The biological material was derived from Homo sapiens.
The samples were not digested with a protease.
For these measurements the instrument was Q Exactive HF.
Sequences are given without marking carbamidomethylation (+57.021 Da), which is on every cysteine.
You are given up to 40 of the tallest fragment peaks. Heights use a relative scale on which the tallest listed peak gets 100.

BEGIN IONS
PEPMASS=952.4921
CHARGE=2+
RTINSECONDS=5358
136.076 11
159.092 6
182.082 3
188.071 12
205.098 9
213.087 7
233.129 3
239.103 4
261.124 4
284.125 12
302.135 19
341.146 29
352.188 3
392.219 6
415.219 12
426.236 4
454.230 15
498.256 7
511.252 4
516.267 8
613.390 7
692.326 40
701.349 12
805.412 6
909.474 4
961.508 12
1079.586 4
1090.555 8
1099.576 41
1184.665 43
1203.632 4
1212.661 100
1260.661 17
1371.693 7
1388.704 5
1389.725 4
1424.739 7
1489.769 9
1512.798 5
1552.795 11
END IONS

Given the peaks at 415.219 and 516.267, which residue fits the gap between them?
Gap: 101.048 | Match: threonine (T) | Residue mass: 101.048

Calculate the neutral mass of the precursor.
1902.970 Da, from (m/z − 1.00728) × 2.

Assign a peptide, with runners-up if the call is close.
{"[Acetyl]-TSALTQGLERIPDQLGY": "firm"}

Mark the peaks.
y1 = 182.082 | y2 = 239.103 | y3 = 352.188 | y6 = 692.326 | y7 = 805.412 | y8 = 961.508 | y9 = 1090.555 | y10 = 1203.632 | y11 = 1260.661 | y13 = 1489.769 | b3 = 302.135 | b4 = 415.219 | b5 = 516.267 | b7 = 701.349 | b10 = 1099.576 | b11 = 1212.661 | b13 = 1424.739 | b14 = 1552.795 | y12-NH3 = 1371.693 | b2-H2O = 213.087 | b3-H2O = 284.125 | b5-H2O = 498.256 | a11 = 1184.665 | PDQ internal = 341.146 | IPDQ internal = 454.230 | PDQLG internal = 511.252 | imm(Y) = 136.076

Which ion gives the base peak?
The peak at m/z 1212.661 belongs to b11, i.e. the first 11 residues (TSALTQGLERI), charge 1+.

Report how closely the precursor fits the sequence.
A theoretical m/z of 952.4916 puts the error at +0.5 ppm.

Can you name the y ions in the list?
y1, y2, y3, y6, y7, y8, y9, y10, y11 and y13.

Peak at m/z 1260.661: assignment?
The peak at m/z 1260.661 is the ion y11, which here means the last 11 residues (GLERIPDQLGY), charge 1+.